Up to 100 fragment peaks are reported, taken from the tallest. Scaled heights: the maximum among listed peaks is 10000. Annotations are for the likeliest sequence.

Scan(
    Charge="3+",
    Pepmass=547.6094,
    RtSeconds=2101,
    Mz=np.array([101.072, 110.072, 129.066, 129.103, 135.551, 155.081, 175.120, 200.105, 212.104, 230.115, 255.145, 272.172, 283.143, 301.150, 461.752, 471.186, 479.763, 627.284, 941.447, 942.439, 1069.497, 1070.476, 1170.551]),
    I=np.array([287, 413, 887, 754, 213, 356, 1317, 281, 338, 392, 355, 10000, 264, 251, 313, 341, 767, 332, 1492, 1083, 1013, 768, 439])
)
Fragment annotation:
| m/z | ion |
|---|---|
| 101.072 | a2 |
| 129.066 | b2 |
| 155.081 | internal PG |
| 175.120 | y1 |
| 200.105 | b3 |
| 212.104 | internal PGG |
| 230.115 | internal TQ |
| 255.145 | y2-NH3 |
| 272.172 | y2 |
| 283.143 | b4-H2O |
| 301.150 | b4 |
| 471.186 | internal PGGGSD |
| 627.284 | y7-H2O |
Leading candidate: AGATQSNIRPGGGSDPR
Confidence in the match: highly likely, 90%
Other candidates: none found
Molecular formula: C65H109N25O25
Bonds covered: 5 of 16
Protein: Xin actin-binding repeat-containing protein 1 (XIRP1, Q702N8)
Protein positions: 1096-1112
Species: Homo sapiens
Neutral mass: 1639.806 Da

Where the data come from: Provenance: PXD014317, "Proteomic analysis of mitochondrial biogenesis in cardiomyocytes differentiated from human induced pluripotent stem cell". The study's record names Homo sapiens and Mus musculus. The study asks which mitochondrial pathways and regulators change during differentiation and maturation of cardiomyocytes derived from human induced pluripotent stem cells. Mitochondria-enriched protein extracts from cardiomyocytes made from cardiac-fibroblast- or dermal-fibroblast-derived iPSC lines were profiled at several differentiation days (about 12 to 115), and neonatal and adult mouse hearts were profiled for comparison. Experimental condition: material: iPSC-derived cardiomyocytes; time: day 39 of differentiation; extract: mitochondria-enriched protein extract. Digested with trypsin. Acquired on Q Exactive.